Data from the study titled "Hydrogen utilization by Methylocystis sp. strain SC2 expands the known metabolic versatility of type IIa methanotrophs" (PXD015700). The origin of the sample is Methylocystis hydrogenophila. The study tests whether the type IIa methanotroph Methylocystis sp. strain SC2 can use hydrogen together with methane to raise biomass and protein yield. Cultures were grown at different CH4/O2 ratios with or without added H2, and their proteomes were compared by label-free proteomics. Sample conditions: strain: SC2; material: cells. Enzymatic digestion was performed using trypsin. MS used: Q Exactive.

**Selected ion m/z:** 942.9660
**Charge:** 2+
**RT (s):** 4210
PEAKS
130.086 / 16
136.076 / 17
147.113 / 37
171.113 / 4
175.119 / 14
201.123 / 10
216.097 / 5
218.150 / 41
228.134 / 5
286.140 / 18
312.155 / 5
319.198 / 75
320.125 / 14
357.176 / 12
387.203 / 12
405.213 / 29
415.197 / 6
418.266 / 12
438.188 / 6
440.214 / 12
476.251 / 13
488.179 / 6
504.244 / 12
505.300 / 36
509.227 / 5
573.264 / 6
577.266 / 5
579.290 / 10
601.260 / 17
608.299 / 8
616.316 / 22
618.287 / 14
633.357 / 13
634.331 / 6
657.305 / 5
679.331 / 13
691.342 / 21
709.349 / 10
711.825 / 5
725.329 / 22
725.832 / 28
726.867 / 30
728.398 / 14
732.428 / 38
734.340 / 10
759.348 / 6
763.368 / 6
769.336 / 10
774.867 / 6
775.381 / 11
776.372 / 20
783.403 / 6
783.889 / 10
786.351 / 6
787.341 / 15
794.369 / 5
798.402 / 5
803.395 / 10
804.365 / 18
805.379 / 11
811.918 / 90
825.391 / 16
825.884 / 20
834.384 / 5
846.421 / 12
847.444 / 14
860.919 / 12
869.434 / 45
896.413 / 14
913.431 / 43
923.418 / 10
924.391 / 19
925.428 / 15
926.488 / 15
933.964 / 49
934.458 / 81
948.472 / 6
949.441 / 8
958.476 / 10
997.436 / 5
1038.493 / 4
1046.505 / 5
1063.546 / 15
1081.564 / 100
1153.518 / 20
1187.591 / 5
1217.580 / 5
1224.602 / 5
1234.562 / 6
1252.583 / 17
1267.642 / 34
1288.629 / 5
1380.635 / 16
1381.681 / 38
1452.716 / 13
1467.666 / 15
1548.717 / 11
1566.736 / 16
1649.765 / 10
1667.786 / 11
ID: FDGLANWHPDVQSVTAK 99%
PTMs: none
Elemental formula: C85H125N23O26
Error: +0.4 ppm
Matched intensity: 78%
Backbone bonds with an ion: 15 of 16
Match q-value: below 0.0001
Residues the ladder does not order: H8-P9
Annotated peaks:
m/z 1081.564: y10
m/z 811.918: y15++
m/z 934.458: precursor-NH3++
m/z 319.198: y3
m/z 933.964: precursor-H2O++
m/z 869.434: y16++
m/z 218.150: y2
m/z 1381.681: y12
m/z 732.428: y7
m/z 147.113: y1
m/z 505.300: y5
m/z 1267.642: y11
m/z 726.867: y13++
m/z 725.832: b13-NH3++
m/z 725.329: b13-H2O++
m/z 691.342: y12++
m/z 825.884: b15-NH3++
m/z 776.372: a7
m/z 1153.518: b10
m/z 924.391: b8-NH3
m/z 804.365: b7
m/z 286.140: int DGL
m/z 601.260: b6-NH3
m/z 1252.583: b11
m/z 1566.736: b14
m/z 1380.635: b12
m/z 130.086: y1-NH3
m/z 825.391: b15-H2O++
m/z 1467.666: b13
m/z 787.341: b7-NH3
m/z 1063.546: y10-H2O
m/z 926.488: y9-H2O
m/z 320.125: b3
m/z 618.287: b6
m/z 847.444: y8
m/z 1452.716: y13
m/z 633.357: y6
m/z 476.251: a5
m/z 418.266: y4
m/z 440.214: int PDVQ
m/z 504.244: b5
m/z 860.919: b16-H2O++
m/z 357.176: int DGLA
m/z 1667.786: b15
m/z 1548.717: b14-H2O
m/z 803.395: y15-NH3++
m/z 201.123: y2-NH3
m/z 1649.765: b15-H2O
m/z 734.340: b13++
m/z 923.418: b8-H2O
m/z 786.351: b7-H2O
m/z 774.867: b14-H2O++
m/z 634.331: y11++
m/z 438.188: int NWH
m/z 1234.562: b11-H2O
m/z 783.403: y14++
m/z 415.197: b4-H2O
m/z 509.227: int ANWH
m/z 216.097: int QS
m/z 312.155: int PDV
m/z 577.266: b10++
m/z 834.384: b15++
m/z 228.134: int VQ
m/z 171.113: int GL
m/z 1038.493: b9